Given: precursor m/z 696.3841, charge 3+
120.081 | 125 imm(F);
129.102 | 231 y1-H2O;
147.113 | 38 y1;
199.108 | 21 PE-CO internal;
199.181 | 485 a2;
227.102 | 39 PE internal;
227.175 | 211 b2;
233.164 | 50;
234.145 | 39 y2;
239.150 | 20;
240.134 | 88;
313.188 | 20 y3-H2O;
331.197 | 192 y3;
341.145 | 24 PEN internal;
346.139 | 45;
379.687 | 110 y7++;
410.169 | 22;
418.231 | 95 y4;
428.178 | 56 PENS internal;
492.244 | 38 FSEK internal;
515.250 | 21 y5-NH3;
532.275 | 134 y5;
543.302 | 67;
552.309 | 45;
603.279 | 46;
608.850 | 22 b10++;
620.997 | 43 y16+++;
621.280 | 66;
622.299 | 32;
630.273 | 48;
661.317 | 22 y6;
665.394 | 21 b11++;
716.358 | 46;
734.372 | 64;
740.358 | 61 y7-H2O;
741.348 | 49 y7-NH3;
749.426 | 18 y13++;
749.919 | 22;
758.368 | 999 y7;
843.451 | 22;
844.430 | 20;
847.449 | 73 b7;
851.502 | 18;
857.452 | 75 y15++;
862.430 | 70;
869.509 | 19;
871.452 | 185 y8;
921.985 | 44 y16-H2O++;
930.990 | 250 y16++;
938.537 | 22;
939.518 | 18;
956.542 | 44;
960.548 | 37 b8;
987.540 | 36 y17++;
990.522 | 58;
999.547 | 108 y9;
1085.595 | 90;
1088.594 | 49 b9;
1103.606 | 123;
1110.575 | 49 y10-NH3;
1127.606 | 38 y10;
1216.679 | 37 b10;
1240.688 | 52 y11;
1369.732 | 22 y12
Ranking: {"ILFSEKEIQKLPENSPSK": "99%"}
Molecular formula: C94H155N23O30; Monoisotopic mass: 2086.1310 Da; Error: -0.3 ppm; Intensity explained: 78%

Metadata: Sample source (organism): Homo sapiens. Protein cleavage by trypsin. Dissociation method: HCD.